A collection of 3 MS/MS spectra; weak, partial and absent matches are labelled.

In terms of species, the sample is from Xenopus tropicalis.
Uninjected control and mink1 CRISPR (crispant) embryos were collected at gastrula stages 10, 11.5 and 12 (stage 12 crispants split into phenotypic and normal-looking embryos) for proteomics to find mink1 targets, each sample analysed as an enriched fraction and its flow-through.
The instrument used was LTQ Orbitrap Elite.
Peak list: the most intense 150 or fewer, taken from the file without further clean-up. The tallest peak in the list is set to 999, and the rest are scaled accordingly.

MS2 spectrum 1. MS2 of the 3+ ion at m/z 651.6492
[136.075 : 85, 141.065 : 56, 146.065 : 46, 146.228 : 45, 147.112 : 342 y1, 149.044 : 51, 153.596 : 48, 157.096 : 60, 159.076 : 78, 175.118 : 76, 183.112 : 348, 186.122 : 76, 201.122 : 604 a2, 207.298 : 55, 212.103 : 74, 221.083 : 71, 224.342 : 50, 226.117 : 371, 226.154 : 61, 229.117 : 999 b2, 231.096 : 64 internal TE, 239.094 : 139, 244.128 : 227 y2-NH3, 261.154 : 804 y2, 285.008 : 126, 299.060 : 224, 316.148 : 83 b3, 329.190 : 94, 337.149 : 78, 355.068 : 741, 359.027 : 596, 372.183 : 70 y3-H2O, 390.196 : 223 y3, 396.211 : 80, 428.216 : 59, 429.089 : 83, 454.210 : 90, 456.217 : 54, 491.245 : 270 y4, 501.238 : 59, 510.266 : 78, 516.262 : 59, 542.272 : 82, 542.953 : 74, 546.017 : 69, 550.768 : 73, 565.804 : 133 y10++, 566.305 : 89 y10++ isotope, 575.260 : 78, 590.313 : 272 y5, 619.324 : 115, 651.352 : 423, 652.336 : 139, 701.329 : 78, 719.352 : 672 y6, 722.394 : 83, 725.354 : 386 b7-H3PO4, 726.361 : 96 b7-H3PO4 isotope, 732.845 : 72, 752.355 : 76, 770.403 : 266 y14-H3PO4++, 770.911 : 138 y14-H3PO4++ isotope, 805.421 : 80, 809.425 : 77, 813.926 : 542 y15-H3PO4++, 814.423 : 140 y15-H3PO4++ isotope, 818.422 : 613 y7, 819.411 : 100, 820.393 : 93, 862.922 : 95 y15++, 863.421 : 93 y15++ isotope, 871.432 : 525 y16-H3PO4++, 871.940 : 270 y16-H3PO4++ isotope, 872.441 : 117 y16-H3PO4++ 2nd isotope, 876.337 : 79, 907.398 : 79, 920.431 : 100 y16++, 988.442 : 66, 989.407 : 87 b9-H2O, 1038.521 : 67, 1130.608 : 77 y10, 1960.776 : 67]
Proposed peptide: IDSPSRS[Phospho]PSKVEVTENK (leaning); or IDSPS[Phospho]RSPSKVEVTENK (doubtful)
The doubt is over which residue is modified.
Precursor neutral mass: 1951.926 Da

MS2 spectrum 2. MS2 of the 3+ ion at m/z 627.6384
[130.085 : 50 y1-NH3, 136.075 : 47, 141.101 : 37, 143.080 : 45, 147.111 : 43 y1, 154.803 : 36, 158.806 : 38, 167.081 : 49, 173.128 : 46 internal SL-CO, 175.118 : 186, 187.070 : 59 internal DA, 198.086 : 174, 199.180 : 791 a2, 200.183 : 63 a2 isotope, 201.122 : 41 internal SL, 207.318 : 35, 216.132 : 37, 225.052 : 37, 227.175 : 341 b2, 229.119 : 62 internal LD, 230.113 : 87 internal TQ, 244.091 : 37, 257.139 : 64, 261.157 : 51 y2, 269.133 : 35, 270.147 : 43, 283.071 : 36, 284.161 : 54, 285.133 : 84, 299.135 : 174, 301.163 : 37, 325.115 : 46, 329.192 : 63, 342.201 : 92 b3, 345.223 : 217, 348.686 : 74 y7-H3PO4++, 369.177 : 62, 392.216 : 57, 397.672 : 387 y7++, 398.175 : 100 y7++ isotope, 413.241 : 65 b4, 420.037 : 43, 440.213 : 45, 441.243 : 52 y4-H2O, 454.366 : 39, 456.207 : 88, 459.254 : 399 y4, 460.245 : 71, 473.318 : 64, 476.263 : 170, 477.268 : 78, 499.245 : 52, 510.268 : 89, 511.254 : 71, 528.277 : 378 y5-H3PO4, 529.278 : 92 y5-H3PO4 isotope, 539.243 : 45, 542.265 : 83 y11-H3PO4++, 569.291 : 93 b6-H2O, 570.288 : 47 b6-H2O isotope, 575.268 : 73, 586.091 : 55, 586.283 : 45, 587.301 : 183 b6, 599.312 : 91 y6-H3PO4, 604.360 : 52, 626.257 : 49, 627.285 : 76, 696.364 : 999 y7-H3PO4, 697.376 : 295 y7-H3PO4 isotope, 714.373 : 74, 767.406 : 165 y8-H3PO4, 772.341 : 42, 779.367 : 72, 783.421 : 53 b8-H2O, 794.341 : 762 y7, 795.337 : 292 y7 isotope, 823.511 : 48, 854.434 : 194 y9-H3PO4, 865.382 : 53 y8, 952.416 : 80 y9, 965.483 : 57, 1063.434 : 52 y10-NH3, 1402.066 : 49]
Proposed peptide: ILDASSLTQSAPAS[Phospho]PTNK (confident)
Calculated monoisotopic mass: 1879.8928 Da
Precursor neutral mass: 1879.893 Da

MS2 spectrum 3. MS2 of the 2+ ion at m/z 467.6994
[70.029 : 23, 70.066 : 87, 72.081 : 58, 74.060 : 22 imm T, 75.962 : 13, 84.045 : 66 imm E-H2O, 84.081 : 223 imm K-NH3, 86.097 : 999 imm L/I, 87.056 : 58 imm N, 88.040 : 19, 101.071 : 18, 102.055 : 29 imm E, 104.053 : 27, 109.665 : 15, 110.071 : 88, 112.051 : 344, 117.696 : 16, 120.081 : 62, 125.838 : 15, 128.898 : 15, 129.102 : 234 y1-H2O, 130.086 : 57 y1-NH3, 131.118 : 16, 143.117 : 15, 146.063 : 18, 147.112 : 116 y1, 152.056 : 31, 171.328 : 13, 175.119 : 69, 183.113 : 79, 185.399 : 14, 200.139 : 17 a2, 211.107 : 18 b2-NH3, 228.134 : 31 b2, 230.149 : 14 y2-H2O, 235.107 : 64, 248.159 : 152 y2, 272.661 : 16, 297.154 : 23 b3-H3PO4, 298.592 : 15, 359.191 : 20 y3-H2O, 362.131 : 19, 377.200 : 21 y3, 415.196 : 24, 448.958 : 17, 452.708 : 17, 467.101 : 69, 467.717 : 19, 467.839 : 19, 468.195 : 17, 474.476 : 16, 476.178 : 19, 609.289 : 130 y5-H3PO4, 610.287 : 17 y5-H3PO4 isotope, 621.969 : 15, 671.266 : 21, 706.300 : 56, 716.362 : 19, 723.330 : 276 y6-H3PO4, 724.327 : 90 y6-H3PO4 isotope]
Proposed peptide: LNS[Phospho]YETK (confident)
Calculated monoisotopic mass: 933.3845 Da
Precursor neutral mass: 933.384 Da